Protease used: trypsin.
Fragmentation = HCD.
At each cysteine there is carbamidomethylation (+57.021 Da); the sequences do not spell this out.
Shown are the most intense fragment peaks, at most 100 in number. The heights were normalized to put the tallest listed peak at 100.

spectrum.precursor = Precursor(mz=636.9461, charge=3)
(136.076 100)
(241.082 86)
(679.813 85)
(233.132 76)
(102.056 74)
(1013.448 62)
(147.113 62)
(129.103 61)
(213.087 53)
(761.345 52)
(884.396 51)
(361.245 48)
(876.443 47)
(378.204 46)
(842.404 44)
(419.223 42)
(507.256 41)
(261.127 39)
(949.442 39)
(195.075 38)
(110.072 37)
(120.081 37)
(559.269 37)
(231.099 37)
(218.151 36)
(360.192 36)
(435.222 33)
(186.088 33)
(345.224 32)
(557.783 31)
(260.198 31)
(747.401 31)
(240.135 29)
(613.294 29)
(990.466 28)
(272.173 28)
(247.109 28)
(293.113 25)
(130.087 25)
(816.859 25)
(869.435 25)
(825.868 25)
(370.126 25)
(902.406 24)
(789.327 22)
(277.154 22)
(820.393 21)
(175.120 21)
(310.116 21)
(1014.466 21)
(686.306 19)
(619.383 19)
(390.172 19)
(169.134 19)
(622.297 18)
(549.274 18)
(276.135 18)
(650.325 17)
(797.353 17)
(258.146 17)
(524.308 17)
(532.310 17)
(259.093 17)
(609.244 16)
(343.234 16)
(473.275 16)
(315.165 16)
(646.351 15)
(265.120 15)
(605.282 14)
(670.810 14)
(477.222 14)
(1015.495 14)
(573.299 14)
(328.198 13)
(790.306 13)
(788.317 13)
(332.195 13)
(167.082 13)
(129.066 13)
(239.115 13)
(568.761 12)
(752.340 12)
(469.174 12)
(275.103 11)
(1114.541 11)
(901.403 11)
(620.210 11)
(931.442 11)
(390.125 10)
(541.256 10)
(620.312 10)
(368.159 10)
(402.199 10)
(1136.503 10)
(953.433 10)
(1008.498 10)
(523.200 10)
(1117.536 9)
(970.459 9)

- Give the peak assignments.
  147.113 y1, 218.151 y2, 332.195 y3, 419.223 y4, 532.310 y5, 646.351 y6, 747.401 y7, 876.443 y8, 507.256 y9(2+), 1114.541 y10, 557.783 y10(2+), 622.297 y11(2+), 679.813 y12(2+), 761.345 y13(2+), 825.868 y14(2+), 259.093 b2, 129.103 y1-18, 130.087 y1-17, 315.165 y3-17, 402.199 y4-17, 258.146 y5-17(2+), 613.294 y11-18(2+), 670.810 y12-18(2+), 752.340 y13-18(2+), 816.859 y14-18(2+), 241.082 b2-18, 370.126 b3-18, 102.056 a1, 231.099 a2, 186.088 internal-NA, 239.115 internal-TH, 265.120 internal-EY-28, 275.103 internal-EY-18, 293.113 internal-EY, 368.159 internal-ETH, 110.072 imm(H), 136.076 imm(Y)

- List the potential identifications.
  EEEYDETHETNISNAK, probability 90%

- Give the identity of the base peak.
  m/z 136.076 is labelled imm(Y), which refers to the immonium ion of tyrosine.

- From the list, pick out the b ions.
  b2.

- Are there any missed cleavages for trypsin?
  None present.

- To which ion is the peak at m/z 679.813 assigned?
  The peak at m/z 679.813 is y12(2+): the last 12 residues (DETHETNISNAK), charge 2+.